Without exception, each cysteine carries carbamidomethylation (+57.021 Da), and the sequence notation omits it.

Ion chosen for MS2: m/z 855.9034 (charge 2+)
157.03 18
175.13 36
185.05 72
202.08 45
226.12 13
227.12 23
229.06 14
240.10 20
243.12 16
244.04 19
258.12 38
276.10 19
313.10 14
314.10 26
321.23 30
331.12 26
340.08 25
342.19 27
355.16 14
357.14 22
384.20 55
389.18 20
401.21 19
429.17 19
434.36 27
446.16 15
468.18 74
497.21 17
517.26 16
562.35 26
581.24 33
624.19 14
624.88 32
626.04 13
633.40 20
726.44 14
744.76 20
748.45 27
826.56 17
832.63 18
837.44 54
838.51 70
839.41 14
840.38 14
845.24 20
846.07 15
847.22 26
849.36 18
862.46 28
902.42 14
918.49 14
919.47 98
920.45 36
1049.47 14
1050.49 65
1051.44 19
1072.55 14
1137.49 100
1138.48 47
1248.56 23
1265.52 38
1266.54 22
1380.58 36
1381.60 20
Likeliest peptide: SNEDQSMGNWQIK[Label:13C(6)15N(2)]R[Label:13C(6)15N(4)]
Certainty: 0.99
Next best: none in contention
Formula: C57[13C]12H109N17[15N]6O25S | Monoisotopic mass: 1709.7910 Da | Precursor error: +0.7 ppm | Explained intensity: 50% | Source protein: Prelamin-A/C (LMNA, P02545) | Position in protein: 458-471 | Observed mass: 1709.792 Da
Annotation:
  185.05 y1 +R[Label:13C(6)15N(4)]
  321.23 y2 +K[Label:13C(6)15N(2)]
  434.36 y3 +I
  562.35 y4 +Q
  748.45 y5 +W
  862.46 y6 +N
  919.47 y7 +G
  1050.49 y8 +M
  1137.49 y9 +S
  1265.52 y10 +Q
  633.40 y10++
  1380.58 y11 +D
  202.08 b2 +SN
  331.12 b3 +E
  446.16 b4 +D
  849.36 b8
  902.42 y7-NH3
  1248.56 y10-NH3
  313.10 b3-H2O
  314.10 b3-NH3
  429.17 b4-NH3
  920.45 y7 M+1
  1051.44 y8 M+1
  1138.48 y9 M+1
  1266.54 y10 M+1
  1381.60 y11 M+1

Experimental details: The specimen is from Homo sapiens. What were the spectra measured on? Orbitrap Fusion. Fragment masses are of low resolution, good to about 0.5 m/z.